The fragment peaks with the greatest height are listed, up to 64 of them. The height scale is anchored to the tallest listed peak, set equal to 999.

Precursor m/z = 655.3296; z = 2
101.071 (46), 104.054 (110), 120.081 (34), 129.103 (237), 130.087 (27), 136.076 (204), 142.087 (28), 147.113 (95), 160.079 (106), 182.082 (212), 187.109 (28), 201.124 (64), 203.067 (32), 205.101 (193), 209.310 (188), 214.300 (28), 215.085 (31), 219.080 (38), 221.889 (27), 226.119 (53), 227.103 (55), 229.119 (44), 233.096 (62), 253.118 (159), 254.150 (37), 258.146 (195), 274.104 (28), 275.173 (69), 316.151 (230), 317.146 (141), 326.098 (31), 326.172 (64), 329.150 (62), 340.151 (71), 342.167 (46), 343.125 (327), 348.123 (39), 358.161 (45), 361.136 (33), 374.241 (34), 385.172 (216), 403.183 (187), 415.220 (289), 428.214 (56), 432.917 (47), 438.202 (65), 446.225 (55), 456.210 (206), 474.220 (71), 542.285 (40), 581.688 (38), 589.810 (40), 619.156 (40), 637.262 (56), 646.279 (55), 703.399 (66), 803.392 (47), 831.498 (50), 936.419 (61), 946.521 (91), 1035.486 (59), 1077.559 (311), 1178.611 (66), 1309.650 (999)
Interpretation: MTMDKSELVQK - very strong
Elemental formula: C54H96N14O19S2 | Calculated monoisotopic mass: 1308.6418 Da | Matched intensity: 43% | Bonds covered: 8 of 10 | Source protein: 14-3-3 protein beta/alpha (YWHAB, P31946) | Position in protein: 1-11 | Organism: Homo sapiens | Stretches of unproven order: S6-L8
Peak labels:
ion	m/z
parent	1309.650
y9	1077.559
y1-H2O	129.103
y2-NH3	258.146
a2	205.101
imm. M	104.054
y1	147.113
y8	946.521
y2	275.173
y6	703.399
y10	1178.611
b2	233.096
b8	936.419
b9	1035.486
y7	831.498
imm. Q	101.071
y10 2+	589.810
internal-TMD	348.123
y3	374.241
b2-H2O	215.085
y1-NH3	130.087

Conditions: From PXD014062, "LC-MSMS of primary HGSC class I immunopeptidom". This one is from Homo sapiens. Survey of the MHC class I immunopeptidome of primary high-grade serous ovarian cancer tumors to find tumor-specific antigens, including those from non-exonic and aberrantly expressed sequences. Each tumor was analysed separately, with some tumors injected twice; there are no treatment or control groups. Sample conditions: material: ovarian tumor tissue; clinical group: high-grade serous ovarian carcinoma; extract: MHC class I immunoprecipitated peptides (W6/32). Measurement was carried out with no protease digestion. MS/MS acquired on Q Exactive HF.